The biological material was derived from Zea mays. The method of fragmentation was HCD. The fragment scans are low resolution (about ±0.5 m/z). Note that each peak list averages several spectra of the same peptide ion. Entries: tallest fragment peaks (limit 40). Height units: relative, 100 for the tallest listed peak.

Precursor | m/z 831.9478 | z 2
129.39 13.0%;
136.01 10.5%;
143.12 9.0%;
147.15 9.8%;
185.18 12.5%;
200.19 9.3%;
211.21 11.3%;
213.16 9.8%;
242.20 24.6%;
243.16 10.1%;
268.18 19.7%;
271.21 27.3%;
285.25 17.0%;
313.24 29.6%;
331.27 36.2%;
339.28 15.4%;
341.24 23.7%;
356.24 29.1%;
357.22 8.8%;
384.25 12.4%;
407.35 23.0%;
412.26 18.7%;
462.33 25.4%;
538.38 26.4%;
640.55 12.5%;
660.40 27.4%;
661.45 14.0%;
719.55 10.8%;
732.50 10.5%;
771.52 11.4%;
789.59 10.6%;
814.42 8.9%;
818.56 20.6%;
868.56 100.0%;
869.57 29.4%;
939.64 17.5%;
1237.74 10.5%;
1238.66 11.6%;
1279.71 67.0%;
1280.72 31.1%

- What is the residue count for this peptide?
  Its length is 17 residues.

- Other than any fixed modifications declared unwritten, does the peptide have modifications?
  No, nothing to report.

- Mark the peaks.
  147.15  y1
331.27  y3
462.33  y4
771.52  y7
868.56  y8
939.64  y9
1279.71  y12
640.55  y12^2
242.20  b3
313.24  b4
384.25  b5
285.25  a4
356.24  a5
869.57  y8 isotope
1280.72  y12 isotope

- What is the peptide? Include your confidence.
  * AGIAAPDQAPPLVMPSK [99%]